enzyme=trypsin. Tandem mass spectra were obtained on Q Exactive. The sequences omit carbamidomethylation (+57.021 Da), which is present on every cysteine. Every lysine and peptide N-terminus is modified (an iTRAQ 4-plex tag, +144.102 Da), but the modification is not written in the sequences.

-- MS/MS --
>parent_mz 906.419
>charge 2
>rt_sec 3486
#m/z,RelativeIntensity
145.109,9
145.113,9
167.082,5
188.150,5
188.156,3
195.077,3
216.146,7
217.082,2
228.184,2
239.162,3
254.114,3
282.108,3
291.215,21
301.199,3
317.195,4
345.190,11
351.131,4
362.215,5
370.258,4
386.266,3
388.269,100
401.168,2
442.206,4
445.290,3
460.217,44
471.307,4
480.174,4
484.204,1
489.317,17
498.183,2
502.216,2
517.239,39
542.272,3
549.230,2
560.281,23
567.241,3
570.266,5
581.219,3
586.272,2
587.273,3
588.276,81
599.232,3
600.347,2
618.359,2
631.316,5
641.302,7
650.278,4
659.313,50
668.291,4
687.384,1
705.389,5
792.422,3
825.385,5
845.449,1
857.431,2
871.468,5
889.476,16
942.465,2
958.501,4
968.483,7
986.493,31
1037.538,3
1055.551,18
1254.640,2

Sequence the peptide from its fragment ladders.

Given a precursor m/z of 906.419 and a charge of 2+, the neutral mass equals 1810.823 Da.

The y series is read from the C-terminus and starts from water plus a proton (19.018):
y1 291.215: +272.197 = K(+144.10)
y2 388.269: +97.054 = P
y3 489.317: +101.048 = T
y4 618.359: +129.042 = E
y5 705.389: +87.030 = S
y6 792.422: +87.033 = S
y7 889.476: +97.054 = P
Beyond the last y ion, up to the whole peptide (MH+): 922.35 = a gap, not read here

b ladder as read from the N-terminus, with a proton (1.007) as the base:
b1 216.146: +215.139 = A with the terminal +144.10
b2 345.190: +129.044 = E
b3 460.217: +115.027 = D
b4 517.239: +57.022 = G
b5 588.276: +71.037 = A
b6 659.313: +71.037 = A

Joining the ladders at b 659.313 and y 889.476: 264.05 = a gap, not read here

From these steps alone: AEDGAA(264.05 Da)PSSETPK.

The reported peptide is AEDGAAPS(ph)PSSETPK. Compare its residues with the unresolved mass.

PS(ph) accounts for the 264.05 gap (calc. 264.051).
The whole peptide comes to 1810.823 Da, against 1810.823 measured.

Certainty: 99%
Fragment ions:
388.269  y2
588.276  b5
659.313  b6
460.217  b3
517.239  b4
560.281  a5
291.215  y1
1055.551  y9-98
489.317  y3
889.476  y7
345.190  b2
145.109  whole tag
216.146  b1
641.302  b6-18
188.150  a1
570.266  b5-18
705.389  y5
825.385  b8-98
871.468  y7-18
631.316  a6
471.307  y3-18
958.501  y8-98
370.258  y2-18
442.206  b3-18
317.195  a2
792.422  y6
618.359  y4
1254.640  y12-98
857.431  precursor-98^2+
502.216  internal PSSET
600.347  y4-18
217.082  internal SE
401.168  internal PSSE
687.384  y5-18